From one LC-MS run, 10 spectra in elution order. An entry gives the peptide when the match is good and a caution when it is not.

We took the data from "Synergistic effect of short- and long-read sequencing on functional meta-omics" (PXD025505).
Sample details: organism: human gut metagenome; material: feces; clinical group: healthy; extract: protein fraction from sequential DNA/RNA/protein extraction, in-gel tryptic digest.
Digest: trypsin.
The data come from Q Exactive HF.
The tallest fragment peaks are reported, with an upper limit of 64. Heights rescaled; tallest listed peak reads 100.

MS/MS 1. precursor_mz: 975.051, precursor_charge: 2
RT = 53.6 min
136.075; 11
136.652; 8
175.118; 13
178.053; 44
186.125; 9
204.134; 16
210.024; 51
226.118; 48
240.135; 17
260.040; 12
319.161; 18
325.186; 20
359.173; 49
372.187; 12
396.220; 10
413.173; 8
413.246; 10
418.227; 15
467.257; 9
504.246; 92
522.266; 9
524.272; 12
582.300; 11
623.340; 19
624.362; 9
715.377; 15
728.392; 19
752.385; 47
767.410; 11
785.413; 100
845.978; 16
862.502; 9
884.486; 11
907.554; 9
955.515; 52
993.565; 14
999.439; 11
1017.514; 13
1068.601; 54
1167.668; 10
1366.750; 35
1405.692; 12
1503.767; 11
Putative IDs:
1. EKPQVAQVIAVGPGGVVDGK picked at isotope +1	0.99
Annotation:
186.125,y2-H2O
204.134,y2
240.135,b2-H2O
319.161,y3
325.186,int PQV
396.220,int PQVA
418.227,y4
728.392,y8
767.410,y9-H2O
785.413,y9
845.978,y18++
884.486,y10
955.515,y11
993.565,b9
1068.601,y12
1167.668,y13
1366.750,y15

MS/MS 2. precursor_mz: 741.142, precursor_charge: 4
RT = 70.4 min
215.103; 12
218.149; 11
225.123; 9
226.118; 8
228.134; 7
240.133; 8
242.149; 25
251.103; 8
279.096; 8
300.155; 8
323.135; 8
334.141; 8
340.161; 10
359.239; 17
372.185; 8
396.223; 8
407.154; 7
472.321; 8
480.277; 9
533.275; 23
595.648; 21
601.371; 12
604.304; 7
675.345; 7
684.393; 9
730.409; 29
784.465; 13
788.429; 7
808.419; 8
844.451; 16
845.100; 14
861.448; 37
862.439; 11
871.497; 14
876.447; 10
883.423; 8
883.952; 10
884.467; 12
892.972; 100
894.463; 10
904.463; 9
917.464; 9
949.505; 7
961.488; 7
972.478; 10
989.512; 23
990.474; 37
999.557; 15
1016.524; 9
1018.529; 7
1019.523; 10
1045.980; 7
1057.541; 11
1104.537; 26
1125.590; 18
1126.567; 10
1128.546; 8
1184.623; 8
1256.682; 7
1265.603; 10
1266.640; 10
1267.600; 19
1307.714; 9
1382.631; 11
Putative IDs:
1. ANATAPAINVIENEKDYKVELAAPGMTK picked at isotope +3	0.80
2. ANATAPAIN[Deamidated]VIENEKDYKVELAAPGMTK picked at isotope +2	0.05
Annotation for the first candidate:
340.161,b4-H2O
533.275,y5
604.304,y6
675.345,y7
788.429,y8
904.463,b26+++
917.464,y9
1018.529,y18++
1256.682,y23-H2O++
1307.714,y12

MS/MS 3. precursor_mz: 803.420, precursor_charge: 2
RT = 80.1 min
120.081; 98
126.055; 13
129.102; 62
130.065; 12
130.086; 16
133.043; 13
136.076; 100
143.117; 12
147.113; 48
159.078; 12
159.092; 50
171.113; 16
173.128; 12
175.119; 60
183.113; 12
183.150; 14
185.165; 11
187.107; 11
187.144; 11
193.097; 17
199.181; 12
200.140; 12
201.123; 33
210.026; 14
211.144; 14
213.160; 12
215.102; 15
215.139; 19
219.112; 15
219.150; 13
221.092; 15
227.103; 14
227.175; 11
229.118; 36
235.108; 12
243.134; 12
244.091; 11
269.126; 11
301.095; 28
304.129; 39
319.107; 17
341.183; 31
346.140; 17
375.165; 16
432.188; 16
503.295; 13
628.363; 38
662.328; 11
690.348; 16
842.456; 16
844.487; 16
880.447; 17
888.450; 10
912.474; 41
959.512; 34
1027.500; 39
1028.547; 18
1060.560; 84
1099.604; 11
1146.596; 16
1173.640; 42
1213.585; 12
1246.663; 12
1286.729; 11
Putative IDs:
1. ASC[Carbamidomethyl]LITDEVINTIR picked at isotope +1	0.50
2. ASC[Carbamidomethyl]LITDEVINTLR picked at isotope +1	0.50
Annotation for the first candidate:
133.043,imm(C(cam))
159.078,b2
175.119,y1
301.095,b3-H2O
319.107,b3
432.188,b4
503.295,y4
844.487,y7
959.512,y8
1060.560,y9
1173.640,y10
1286.729,y11

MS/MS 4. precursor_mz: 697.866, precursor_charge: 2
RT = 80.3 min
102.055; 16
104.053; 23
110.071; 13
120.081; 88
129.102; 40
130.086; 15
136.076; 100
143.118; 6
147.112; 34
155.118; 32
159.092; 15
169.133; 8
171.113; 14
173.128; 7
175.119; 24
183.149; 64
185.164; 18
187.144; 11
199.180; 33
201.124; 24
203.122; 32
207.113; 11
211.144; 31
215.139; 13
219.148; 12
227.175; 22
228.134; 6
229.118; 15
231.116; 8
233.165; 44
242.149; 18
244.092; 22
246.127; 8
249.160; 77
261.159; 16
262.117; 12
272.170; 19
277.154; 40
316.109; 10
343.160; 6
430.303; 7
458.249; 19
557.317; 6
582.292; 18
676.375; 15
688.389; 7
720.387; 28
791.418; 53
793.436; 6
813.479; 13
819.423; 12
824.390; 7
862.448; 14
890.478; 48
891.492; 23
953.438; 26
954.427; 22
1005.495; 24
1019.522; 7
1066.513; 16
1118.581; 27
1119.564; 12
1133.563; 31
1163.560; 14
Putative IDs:
1. LFNEVAYVWPR picked at isotope +1	0.99
Annotation:
102.055,imm(E)
120.081,imm(F)
136.076,imm(Y)
159.092,imm(W)
175.119,y1
233.165,a2
261.159,b2
272.170,y2
343.160,int NEV
458.249,y3
557.317,y4
720.387,y5
791.418,y6
890.478,y7
1019.522,y8
1133.563,y9

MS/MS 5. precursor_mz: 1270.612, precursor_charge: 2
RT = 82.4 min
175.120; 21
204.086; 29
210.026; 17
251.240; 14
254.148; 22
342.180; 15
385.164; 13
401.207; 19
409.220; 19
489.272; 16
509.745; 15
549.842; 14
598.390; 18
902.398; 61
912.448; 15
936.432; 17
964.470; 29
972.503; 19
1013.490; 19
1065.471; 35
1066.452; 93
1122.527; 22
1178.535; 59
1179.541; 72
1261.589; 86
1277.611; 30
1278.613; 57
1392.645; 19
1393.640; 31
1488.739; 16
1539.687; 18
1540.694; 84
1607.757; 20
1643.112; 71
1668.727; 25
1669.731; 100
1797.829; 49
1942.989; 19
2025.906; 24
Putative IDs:
1. ASLELNNKEFDVLYSN[Deamidated]YEFSR picked at isotope +1	0.45
2. ASLELNNKEFDVLYSNYEFSR picked at isotope +2	0.40
Annotation for the first candidate:
175.120,y1
254.148,b3-H2O
342.180,int LNN
401.207,b4
409.220,y3
1066.452,y8
1179.541,y9
1261.589,b11
1278.613,y10
1393.640,y11
1540.694,y12
1669.731,y13
1797.829,y14
2025.906,y16

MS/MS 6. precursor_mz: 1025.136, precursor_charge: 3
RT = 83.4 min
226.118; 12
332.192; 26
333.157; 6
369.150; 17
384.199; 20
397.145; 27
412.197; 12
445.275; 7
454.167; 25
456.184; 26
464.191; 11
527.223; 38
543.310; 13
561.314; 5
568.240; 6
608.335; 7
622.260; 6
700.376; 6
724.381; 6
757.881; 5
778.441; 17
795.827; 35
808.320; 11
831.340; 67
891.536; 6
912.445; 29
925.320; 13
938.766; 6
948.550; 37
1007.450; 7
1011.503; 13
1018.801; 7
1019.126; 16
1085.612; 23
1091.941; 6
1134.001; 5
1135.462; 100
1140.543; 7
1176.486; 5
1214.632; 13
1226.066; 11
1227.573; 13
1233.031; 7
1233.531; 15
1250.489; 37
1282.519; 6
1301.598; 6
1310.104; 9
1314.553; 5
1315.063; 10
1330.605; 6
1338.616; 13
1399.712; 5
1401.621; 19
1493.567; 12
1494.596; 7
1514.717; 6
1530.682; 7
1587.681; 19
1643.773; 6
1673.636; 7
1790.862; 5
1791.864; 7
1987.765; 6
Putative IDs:
1. DSGHGPAWC[Carbamidomethyl]NSLFEDNAEHGLGLYLGQK picked at isotope +1	0.50
2. DSGHGPAWC[Carbamidomethyl]NSLFEDNAEHGLGLYIGQK picked at isotope +1	0.50
Annotation for the first candidate:
226.118,int GPA
332.192,y3
369.150,a4
397.145,b4
412.197,int GPAW
445.275,y4
454.167,b5
543.310,y10++
608.335,y5
622.260,b7
700.376,y13++
757.881,y14++
778.441,y7
891.536,y8
948.550,y9
1018.801,precursor-H2O+++
1019.126,precursor-NH3+++
1085.612,y10
1176.486,b22++
1214.632,y11
1226.066,y21++
1233.031,b23++
1233.531,b23++ iso1
1282.519,b12
1301.598,y23-NH3++
1310.104,y23++
1314.553,b24++
1315.063,b24++ iso1
1338.616,y24++
1399.712,y13
1643.773,y15
1673.636,b15
1790.862,y16
1791.864,y16 iso1
1987.765,b18

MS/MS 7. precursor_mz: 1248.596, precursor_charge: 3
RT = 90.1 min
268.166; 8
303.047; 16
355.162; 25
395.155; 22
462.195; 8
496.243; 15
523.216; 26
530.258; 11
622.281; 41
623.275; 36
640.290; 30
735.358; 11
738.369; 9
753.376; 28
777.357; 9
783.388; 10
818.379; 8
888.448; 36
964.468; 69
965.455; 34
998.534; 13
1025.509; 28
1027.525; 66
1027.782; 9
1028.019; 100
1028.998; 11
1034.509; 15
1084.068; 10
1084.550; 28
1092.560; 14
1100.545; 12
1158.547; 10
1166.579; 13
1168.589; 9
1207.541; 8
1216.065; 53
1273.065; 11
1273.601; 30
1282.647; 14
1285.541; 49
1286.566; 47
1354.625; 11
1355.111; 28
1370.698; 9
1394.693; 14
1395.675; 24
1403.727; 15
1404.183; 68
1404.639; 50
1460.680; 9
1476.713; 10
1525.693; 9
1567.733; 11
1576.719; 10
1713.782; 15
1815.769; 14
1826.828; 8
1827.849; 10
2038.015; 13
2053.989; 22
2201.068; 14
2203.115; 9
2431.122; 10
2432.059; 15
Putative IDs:
1. YGITGTTEIVYN[Deamidated]PSYEQLFDEETKPELEGYEK	0.60
2. YGITGTTEIVYNPSYEQLFDEETKPELEGYEK picked at isotope +1	0.30
Annotation for the first candidate:
496.243,y4
738.369,y6
964.468,y8
1092.560,y9
1158.547,y19-H2O++
1207.541,y20-NH3++
1216.065,y20++
1273.601,y21++
1355.111,y22++
1404.639,y23++
1525.693,y25++
1567.733,y26-NH3++
1713.782,y14
2431.122,y20

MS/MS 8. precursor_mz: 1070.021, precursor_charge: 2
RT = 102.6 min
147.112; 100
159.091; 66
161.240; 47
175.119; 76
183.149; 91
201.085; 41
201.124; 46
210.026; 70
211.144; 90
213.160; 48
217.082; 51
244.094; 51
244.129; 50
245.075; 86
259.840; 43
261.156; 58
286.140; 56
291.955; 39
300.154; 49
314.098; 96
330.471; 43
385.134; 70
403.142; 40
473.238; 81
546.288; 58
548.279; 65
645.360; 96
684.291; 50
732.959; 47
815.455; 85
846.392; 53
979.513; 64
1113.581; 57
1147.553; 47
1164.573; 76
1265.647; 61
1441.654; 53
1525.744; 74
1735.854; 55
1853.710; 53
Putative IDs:
1. DDTAPIFDVADYGIVGDLNK picked at isotope +1	0.90
Annotation:
147.112,y1
244.129,y2-NH3
261.156,y2
286.140,int DVA
314.098,b3-H2O
385.134,b4-H2O
403.142,b4
473.238,int PIFD
546.288,y5
645.360,y6
815.455,y8
1147.553,y11-NH3
1164.573,y11
1525.744,y14
1735.854,y16

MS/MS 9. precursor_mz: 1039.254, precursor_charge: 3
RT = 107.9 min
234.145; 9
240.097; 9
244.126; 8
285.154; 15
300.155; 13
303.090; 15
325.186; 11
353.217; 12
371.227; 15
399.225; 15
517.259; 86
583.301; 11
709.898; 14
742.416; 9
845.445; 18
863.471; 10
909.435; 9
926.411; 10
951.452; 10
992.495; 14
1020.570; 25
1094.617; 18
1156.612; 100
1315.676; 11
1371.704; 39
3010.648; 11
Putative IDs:
1. ELGVPLVTGDIPGVAVIIGSAPTAQEGVDLVK picked at isotope +1	0.40
2. ELGVPLVTGDIPGVAVILGSAPTAQEGVDLVK picked at isotope +1	0.20
Annotation for the first candidate:
300.155,b3
325.186,int PGVA
371.227,a4
399.225,b4
1094.617,b11
1156.612,y11
1371.704,y14

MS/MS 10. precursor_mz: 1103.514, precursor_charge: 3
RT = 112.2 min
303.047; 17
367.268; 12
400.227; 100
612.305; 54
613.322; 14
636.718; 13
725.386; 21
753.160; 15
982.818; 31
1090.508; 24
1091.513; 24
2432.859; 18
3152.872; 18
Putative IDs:
1. ALEDPSSEWGDKIMELMDAVDSYIPDPQR picked at isotope +1	0.60
Annotation:
400.227,y3
612.305,y5
725.386,y6
1090.508,y9
1091.513,y9 iso1